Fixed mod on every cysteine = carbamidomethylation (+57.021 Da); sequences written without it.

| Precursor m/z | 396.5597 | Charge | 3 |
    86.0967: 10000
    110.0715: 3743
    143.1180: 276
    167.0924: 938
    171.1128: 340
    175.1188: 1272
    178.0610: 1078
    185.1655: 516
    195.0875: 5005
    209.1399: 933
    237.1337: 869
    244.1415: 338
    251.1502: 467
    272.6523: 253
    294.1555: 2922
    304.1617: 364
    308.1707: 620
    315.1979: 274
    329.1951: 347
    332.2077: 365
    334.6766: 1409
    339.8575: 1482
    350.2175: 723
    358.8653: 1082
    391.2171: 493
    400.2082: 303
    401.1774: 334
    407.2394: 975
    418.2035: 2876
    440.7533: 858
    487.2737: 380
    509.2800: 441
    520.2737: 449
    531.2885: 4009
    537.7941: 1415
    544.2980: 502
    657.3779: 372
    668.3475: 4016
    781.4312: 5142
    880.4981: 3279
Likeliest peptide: IGHVIHLNER (confidence 0.99)
Chemical formula: C52H86N18O14
Precursor error: +0.2 ppm
Explained intensity: 93%
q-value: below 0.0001
Protein match: Adenosine deaminase domain-containing protein (SMACR_01875, A0A8S8ZTF7)
Taxon: Sordaria macrospora
Peaks accounted for:
imm L/I 86.0967
imm H 110.0715
a2 143.1180
int(GH-CO) 167.0924
b2 171.1128
y1 175.1188
int(GH) 195.0875
int(HV-CO) 209.1399
int(HV) 237.1337
int(IH) 251.1502
int(GHV) 294.1555
y2 304.1617
b3 308.1707
b6++ 329.1951
y5++ 334.6766
y8+++ 339.8575
int(HVI) 350.2175
y9+++ 358.8653
y6++ 391.2171
y3-NH3 401.1774
b4 407.2394
y3 418.2035
y7++ 440.7533
int(HVIH) 487.2737
y8++ 509.2800
y4 531.2885
y9++ 537.7941
b6 657.3779
y5 668.3475
y6 781.4312
y7 880.4981

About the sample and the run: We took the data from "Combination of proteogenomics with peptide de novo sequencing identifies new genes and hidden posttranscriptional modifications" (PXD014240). The analysed material came from Sordaria macrospora. Experimental condition: strain: R19027 (wild type); genotype: wild type; genome: PRJNA391581; material: mycelium; time: 7 days; medium: BMM liquid medium; method: trypsin digestion, pH 8. The proteins had been digested by trypsin.